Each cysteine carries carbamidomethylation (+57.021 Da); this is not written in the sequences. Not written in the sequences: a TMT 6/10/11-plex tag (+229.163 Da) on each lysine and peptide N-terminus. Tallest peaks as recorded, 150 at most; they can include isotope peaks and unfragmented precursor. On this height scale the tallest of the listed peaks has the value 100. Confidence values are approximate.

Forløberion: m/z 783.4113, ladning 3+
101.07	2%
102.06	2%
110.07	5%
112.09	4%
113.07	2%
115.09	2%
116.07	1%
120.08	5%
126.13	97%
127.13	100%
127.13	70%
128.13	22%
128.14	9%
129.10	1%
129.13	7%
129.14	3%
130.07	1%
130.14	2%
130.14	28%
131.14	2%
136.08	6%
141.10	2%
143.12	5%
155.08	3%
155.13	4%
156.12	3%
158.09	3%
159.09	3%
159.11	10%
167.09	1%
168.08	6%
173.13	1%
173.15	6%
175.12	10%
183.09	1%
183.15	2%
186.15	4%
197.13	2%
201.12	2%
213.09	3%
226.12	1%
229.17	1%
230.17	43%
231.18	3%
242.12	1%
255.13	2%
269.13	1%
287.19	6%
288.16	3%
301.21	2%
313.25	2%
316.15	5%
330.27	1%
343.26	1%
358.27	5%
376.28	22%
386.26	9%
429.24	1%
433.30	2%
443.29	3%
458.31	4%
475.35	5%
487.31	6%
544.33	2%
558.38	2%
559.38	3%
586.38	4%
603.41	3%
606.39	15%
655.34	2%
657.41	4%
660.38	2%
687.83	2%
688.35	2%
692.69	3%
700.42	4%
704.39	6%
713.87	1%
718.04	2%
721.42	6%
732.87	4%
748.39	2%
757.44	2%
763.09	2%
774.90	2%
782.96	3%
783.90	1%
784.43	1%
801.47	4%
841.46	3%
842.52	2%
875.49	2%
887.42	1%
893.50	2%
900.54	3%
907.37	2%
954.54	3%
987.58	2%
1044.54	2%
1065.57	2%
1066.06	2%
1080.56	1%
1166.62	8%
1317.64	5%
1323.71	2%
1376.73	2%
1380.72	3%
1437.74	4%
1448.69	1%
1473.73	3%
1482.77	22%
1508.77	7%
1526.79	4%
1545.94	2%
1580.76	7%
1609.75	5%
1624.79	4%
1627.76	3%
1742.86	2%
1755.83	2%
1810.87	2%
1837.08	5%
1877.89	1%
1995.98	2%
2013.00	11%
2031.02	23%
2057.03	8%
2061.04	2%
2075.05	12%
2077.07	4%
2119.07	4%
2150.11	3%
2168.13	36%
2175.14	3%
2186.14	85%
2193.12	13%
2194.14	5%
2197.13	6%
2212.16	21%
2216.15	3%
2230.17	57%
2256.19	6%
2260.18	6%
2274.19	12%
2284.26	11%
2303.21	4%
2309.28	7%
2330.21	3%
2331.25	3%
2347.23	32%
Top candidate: no confident match
Precursor neutral mass: 2347.212 Da

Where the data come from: Sample from Cupriavidus necator H16. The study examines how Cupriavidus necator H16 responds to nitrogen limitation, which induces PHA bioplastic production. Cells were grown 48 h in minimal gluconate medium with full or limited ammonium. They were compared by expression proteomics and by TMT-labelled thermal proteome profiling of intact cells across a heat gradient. Protein cleavage by trypsin. Data acquired on Q Exactive. Multiply charged fragments may be listed at their singly charged m/z, since the data were charge-deconvoluted.